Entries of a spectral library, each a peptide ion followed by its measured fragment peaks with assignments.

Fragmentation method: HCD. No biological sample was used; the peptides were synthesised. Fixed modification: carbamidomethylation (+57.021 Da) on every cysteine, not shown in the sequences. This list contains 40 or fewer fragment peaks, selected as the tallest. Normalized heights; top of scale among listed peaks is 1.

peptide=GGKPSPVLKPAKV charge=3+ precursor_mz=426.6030
ion 118.087: 0.13 y1; ion 129.103: 0.67; ion 185.092: 0.05 int PS; ion 186.124: 0.05 int GK; ion 225.136: 0.03 b3-H2O; ion 242.186: 0.03 int LK; ion 243.146: 0.08 b3; ion 246.182: 0.03 y2
ion 248.648: 0.12; ion 253.640: 0.06 b6-H2O²⁺; ion 262.645: 0.16 b6²⁺; ion 271.687: 0.04 y5²⁺; ion 297.193: 0.07 int KPA; ion 298.182: 0.06; ion 312.179: 0.03 b7²⁺; ion 328.228: 0.04 y6²⁺
ion 367.749: 0.03; ion 387.577: 0.03; ion 388.589: 0.06 y11³⁺; ion 393.580: 0.20; ion 411.269: 0.06; ion 414.272: 0.31 y4; ion 414.596: 0.06; ion 420.601: 0.12 prec-H2O³⁺
ion 420.930: 0.38 prec-NH3³⁺; ion 459.793: 0.04; ion 469.807: 0.05 y9²⁺; ion 509.327: 0.03 y10-H2O²⁺; ion 516.817: 0.06 b11²⁺; ion 518.332: 1.00 y10²⁺; ion 524.276: 0.03; ion 538.374: 0.09
ion 542.368: 0.10 y5; ion 580.862: 0.38 b12²⁺; ion 589.868: 0.45; ion 623.352: 0.16 b7; ion 655.451: 0.12 y6; ion 736.436: 0.15 b8; ion 851.574: 0.05 y8; ion 918.578: 0.04
Reliability: very strong, 99%